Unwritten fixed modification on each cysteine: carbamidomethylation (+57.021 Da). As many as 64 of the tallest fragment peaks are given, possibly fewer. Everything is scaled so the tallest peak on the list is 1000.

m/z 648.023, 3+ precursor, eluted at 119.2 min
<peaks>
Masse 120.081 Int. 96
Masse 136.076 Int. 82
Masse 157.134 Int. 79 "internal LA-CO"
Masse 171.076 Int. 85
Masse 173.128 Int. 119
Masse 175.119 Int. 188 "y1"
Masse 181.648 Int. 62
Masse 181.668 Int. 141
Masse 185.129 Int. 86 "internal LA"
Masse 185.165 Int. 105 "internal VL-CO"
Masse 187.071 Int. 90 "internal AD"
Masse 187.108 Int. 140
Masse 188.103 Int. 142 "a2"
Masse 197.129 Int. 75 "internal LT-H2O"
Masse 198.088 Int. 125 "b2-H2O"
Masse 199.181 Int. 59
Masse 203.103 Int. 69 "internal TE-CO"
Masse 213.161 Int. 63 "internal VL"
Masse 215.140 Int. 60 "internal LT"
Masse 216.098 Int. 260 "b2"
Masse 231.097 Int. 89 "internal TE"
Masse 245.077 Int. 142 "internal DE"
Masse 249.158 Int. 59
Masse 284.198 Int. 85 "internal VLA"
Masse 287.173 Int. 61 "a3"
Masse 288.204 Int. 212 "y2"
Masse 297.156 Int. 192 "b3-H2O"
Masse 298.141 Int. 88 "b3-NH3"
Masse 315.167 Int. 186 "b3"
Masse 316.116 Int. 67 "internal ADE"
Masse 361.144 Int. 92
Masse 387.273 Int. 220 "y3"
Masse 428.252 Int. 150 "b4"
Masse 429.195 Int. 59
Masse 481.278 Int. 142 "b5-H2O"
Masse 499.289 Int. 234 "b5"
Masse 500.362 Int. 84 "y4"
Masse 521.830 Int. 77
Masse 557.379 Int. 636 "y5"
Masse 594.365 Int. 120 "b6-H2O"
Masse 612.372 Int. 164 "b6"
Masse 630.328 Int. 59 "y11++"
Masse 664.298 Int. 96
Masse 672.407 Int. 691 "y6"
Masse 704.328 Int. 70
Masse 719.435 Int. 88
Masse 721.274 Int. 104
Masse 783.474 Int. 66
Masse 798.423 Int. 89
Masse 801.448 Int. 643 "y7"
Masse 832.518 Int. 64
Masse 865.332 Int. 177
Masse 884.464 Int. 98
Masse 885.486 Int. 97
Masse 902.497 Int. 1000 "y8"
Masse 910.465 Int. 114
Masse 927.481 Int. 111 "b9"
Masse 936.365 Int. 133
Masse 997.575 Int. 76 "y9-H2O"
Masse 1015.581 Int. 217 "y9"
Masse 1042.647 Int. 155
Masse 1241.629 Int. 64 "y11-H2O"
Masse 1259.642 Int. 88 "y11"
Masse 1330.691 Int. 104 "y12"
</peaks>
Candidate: NTVLAIADELTEDGLVLR - confident
Calculated mass: 1941.0419 Da; Matched intensity: 75%; Bonds covered: 15 of 17; Species: Mycobacterium tuberculosis; Measured neutral mass: 1941.047 Da; Order not fixed by the main ion series: N1-T2, D8-E9

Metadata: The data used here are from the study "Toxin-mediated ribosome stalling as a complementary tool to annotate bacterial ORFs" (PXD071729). The sample comes from Mycobacterium tuberculosis H37Rv. enzyme=trypsin. The experiment used Orbitrap Eclipse as its mass spectrometer.